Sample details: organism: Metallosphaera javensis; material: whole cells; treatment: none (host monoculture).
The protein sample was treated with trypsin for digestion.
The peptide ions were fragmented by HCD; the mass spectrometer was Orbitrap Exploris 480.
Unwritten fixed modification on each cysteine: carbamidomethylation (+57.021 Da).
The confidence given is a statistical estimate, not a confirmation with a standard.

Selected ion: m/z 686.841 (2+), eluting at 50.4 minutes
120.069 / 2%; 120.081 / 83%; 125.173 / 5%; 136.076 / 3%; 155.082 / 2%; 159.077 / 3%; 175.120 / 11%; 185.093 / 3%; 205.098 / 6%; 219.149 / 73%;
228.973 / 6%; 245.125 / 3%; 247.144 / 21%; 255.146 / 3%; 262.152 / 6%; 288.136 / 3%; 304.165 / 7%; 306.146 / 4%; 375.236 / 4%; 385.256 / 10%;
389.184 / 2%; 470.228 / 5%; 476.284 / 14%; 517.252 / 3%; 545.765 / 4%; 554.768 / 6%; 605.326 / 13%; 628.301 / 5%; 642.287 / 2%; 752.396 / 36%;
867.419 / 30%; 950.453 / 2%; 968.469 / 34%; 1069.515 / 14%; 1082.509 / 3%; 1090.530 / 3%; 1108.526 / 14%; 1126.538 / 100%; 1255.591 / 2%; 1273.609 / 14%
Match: VFGTTDFETISR
ID confidence: high
Modified residues: none; Monoisotopic mass: 1371.6670 Da; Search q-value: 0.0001; Precursor neutral mass: 1371.667 Da; Order not fixed by the main ion series: none
Fragment ions: 1126.538 is y10; 120.081 is imm F; 219.149 is a2; 752.396 is y6; 968.469 is y8; 867.419 is y7; 247.144 is b2; 1069.515 is y9; 476.284 is y4; 1108.526 is y10-H2O; 1273.609 is y11; 605.326 is y5; 175.120 is y1; 304.165 is b3; 205.098 is int. FG; 262.152 is y2; 554.768 is y10-H2O^2; 628.301 is y11-H2O^2; 306.146 is int. FGT; 375.236 is y3; 159.077 is int. GT; 288.136 is int. FGT-H2O; 245.125 is y2-NH3; 1255.591 is y11-H2O; 950.453 is y8-H2O